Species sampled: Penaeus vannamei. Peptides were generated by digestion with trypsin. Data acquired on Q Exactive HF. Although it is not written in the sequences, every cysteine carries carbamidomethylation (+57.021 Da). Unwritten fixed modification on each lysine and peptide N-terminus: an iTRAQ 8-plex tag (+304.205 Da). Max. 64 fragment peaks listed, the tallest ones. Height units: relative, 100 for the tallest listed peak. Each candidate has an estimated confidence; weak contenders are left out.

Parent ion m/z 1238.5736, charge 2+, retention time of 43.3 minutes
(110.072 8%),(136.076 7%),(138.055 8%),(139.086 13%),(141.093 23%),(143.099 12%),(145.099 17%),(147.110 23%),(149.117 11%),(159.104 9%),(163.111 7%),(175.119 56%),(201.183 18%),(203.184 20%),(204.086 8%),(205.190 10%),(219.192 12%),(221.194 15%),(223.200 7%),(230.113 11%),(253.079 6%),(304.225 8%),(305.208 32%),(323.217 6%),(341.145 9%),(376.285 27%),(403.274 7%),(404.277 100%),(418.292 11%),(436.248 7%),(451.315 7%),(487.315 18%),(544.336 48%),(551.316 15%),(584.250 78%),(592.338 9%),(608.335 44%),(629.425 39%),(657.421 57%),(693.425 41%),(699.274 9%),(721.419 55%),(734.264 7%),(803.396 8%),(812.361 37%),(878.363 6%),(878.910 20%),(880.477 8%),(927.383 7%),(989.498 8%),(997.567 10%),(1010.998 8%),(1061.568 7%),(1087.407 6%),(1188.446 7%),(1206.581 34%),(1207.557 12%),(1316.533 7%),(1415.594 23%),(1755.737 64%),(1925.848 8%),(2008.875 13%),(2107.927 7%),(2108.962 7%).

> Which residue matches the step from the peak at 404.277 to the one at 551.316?
Gap 147.039: methionine (M) with oxidation, residue mass 147.035.

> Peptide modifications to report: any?
Yes, record oxidation on M2.

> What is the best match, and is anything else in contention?
VM(+15.99)GIPQDVQTCDIDYMDR - confident

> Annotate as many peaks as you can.
imm Y: 136.076
y1: 175.119
int. QT: 230.113
int. PQD: 341.145
a1: 376.285
b1: 404.277
b2-CH4SO: 487.315
b3-CH4SO: 544.336
b2: 551.316
y4: 584.250
b3: 608.335
b4-CH4SO: 657.421
a4: 693.425
y5: 699.274
b4: 721.419
y6: 812.361
y14^2: 878.363
y7: 927.383
b7-CH4SO: 997.567
b7: 1061.568
y8: 1087.407
y9: 1188.446
parent-CH4SO^2: 1206.581
y10: 1316.533
y11: 1415.594
y14: 1755.737
y16: 1925.848
y17-CH4SO: 2008.875

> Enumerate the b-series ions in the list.
b1, b2, b3, b4 and b7.

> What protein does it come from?
Alpha glucosidase (glu, Q9NFY8), residues 337 to 354.

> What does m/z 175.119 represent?
At m/z 175.119: y1, corresponding to the last residue (R), charge 1+.